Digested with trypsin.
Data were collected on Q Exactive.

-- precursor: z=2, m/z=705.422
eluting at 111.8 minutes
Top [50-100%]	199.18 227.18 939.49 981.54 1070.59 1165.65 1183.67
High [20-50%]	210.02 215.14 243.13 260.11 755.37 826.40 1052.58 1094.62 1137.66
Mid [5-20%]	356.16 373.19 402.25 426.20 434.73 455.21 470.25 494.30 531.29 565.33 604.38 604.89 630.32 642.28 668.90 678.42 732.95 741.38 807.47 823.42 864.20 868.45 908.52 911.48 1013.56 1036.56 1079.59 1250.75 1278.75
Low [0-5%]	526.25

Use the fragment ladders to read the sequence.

From precursor m/z 705.422 and charge 2+, the neutral mass comes to 1408.829 Da.

y series, read from the C-terminus, beginning at water plus a proton (19.018):
y 1013.56: +994.54 = an open gap
y 1070.59: +57.03 = G
y 1183.67: +113.08 = L/I
Step from the final y ion to the whole peptide (MH+): 226.17 = a mass that would fit L/I + L/I

We read the b series from the N-terminus, starting from a proton (1.007):
b2 227.18: +226.17 = a mass that would fit L/I + L/I
b 981.54: +754.36 = an open gap
b 1094.62: +113.08 = L/I
b 1165.65: +71.03 = A
b 1278.75: +113.10 = L/I
MH+ minus water minus the last b ion: 113.08 = L/I

Across the two ladders, b 981.54 to the complement of y 1013.56: 584.26 = an open gap

From these steps alone: [gap 226.17]LG[gap 584.26]LALL. Read L as L or I.

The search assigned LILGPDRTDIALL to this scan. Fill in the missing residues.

The gap of 226.17 is LI, calculated 226.168.
The gap of 584.26 is PDRTD, calculated 584.255.
The whole peptide comes to 1408.829 Da, against 1408.829 measured.

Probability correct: 99%
Annotation: 199.18 = a2+ | 227.18 = b2+ | 981.54 = b9+ | 1013.56 = y9+ | 1052.58 = y10-H2O+ | 1070.59 = y10+ | 1094.62 = b10+ | 1137.66 = a11+ | 1165.65 = b11+ | 1183.67 = y11+ | 1250.75 = a12+ | 1278.75 = b12+